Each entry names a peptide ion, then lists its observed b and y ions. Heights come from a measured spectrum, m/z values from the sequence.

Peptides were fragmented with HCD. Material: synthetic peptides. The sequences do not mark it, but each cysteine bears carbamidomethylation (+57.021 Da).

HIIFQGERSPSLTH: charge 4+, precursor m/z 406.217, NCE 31
> {129.066, 32} = y2++
> {156.077, 999} = y1
> {251.150, 410} = b2
> {257.124, 236} = y2
> {277.650, 12} = y5++
> {364.234, 701} = b3
> {370.208, 40} = y3
> {399.217, 41} = y7++
> {457.241, 45} = y4
> {463.738, 38} = y8++
> {492.249, 500} = y9++
> {511.303, 178} = b4
> {534.783, 17} = b9++
> {554.293, 28} = y5
> {556.278, 53} = y10++
> {641.325, 14} = y6

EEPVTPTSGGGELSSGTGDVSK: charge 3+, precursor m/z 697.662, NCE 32
> {147.113, 115} = y1
> {234.145, 257} = y2
> {259.092, 200} = b2
> {333.213, 175} = y3
> {448.240, 78} = y4
> {505.262, 168} = y5
> {606.309, 165} = y6
> {653.314, 41} = b6
> {663.331, 519} = y7
> {750.363, 649} = y8
> {768.363, 94} = y17++
> {818.887, 57} = y18++
> {837.395, 999} = y9
> {950.479, 171} = y10
> {1141.501, 64} = b12
> {1193.564, 34} = y13

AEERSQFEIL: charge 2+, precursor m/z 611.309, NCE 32
> {132.102, 80} = y1
> {201.087, 53} = b2
> {245.186, 120} = y2
> {330.130, 5} = b3
> {351.164, 28} = b6++
> {424.698, 32} = b7++
> {486.231, 29} = b4
> {489.220, 23} = b8++
> {573.263, 18} = b5
> {701.321, 196} = b6
> {848.390, 225} = b7
> {892.489, 8} = y7
> {977.432, 999} = b8
> {1021.531, 19} = y8
> {1090.516, 92} = b9

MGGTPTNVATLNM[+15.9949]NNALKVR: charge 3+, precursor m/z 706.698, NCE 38
> {175.119, 711} = y1
> {189.069, 835} = b2
> {246.091, 999} = b3
> {274.187, 546} = y2
> {347.138, 201} = b4
> {402.282, 580} = y3
> {481.266, 51} = y8++
> {515.366, 364} = y4
> {538.287, 191} = y9++
> {586.404, 422} = y5
> {594.830, 60} = y10++
> {645.353, 86} = y11++
> {680.872, 193} = y12++
> {700.446, 450} = y6
> {787.428, 147} = y14++
> {814.489, 679} = y7
> {886.478, 60} = y16++
> {961.525, 235} = y8
> {1075.568, 482} = y9
> {1188.652, 158} = y10
> {1289.699, 256} = y11
> {1360.737, 358} = y12